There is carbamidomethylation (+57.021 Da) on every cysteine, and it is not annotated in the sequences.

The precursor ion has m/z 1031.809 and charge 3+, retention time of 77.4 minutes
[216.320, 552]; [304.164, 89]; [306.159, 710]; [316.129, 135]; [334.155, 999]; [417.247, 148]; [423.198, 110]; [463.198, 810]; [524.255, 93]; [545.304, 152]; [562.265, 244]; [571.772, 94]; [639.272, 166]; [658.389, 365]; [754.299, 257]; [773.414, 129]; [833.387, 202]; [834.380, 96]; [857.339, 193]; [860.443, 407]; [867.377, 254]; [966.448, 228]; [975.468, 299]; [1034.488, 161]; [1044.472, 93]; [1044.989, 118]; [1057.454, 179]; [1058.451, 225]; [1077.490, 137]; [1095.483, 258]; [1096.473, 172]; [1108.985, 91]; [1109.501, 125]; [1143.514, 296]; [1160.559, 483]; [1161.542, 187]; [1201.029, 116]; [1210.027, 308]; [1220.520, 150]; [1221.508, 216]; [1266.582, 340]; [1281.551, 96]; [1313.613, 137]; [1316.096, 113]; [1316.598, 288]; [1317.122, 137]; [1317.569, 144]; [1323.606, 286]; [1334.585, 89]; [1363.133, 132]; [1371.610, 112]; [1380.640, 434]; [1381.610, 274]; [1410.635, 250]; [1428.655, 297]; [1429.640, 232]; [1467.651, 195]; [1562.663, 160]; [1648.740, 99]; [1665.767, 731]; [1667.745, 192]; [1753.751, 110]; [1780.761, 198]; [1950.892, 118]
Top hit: no confident match

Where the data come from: The peptides result from digestion with trypsin. Tandem mass spectra were obtained on Q Exactive HF-X by means of HCD fragmentation.